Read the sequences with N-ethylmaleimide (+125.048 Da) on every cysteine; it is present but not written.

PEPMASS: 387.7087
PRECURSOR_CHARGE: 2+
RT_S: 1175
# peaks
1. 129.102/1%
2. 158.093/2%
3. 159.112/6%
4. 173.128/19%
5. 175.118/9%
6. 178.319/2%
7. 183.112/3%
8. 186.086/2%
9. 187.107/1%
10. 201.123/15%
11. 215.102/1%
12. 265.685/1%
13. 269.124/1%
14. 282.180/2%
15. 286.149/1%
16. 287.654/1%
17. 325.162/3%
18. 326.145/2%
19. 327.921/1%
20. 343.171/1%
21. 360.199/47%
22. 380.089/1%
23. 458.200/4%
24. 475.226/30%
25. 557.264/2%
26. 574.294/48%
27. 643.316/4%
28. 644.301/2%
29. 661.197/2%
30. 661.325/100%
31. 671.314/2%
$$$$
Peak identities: y1 +R (175.118) | y3 +GQ (360.199) | y4 +D (475.226) | y5 +V (574.294) | y5++ (287.654) | y6 +S (661.325) | b2 +IS (201.123) | y1-NH3 (158.093) | y2-NH3 (286.149) | y3-NH3 (343.171) | y4-NH3 (458.200) | y5-NH3 (557.264) | y6-H2O (643.316) | y6-NH3 (644.301) | b2-H2O (183.112) | b3-H2O (282.180) | a2 (173.128) | internal SV-CO (159.112) | internal GQ (186.086) | internal SV (187.107) | internal VD (215.102)
Likeliest peptide: ISVDGQR - 99%
Mass error: -0.4 ppm; Explained intensity: 95%; Cleavages seen: 5 of 6; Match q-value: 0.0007; Neutral mass: 773.403 Da

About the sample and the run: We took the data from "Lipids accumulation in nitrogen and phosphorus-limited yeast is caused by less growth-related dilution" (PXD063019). The study covers Yarrowia lipolytica and Rhodotorula toruloides. The sample: strain: IFO0880; material: cells; method: label-free data-dependent acquisition, Orbitrap Fusion Lumos. Enzyme used for proteolysis: trypsin. Fragmentation was done with HCD.